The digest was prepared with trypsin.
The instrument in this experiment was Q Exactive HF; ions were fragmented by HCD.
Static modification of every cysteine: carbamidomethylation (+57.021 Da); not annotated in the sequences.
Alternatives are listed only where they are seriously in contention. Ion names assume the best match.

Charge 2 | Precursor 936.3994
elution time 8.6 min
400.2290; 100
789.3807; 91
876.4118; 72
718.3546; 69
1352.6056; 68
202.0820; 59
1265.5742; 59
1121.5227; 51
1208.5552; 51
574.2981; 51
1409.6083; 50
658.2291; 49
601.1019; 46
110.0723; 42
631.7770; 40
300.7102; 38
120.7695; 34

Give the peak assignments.
202.0820 b2
400.2290 y4
574.2981 y6
718.3546 y8
789.3807 y9
876.4118 y10
1121.5227 y13
1208.5552 y14
1265.5742 y15
1352.6056 y16
1409.6083 y17

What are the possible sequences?
NSSSSGSGSGSTSAGSSSPGAR
P(correct): 99%

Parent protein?
Aspartyl/asparaginyl beta-hydroxylase (ASPH, Q12797), residues 12 to 33.

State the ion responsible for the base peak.
m/z 400.2290 is labelled y4, which refers to the last 4 residues (PGAR), charge 1+.

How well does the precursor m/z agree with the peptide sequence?
The m/z should be 936.4017 in theory, so the error is -2.5 ppm.

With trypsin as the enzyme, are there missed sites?
It has none.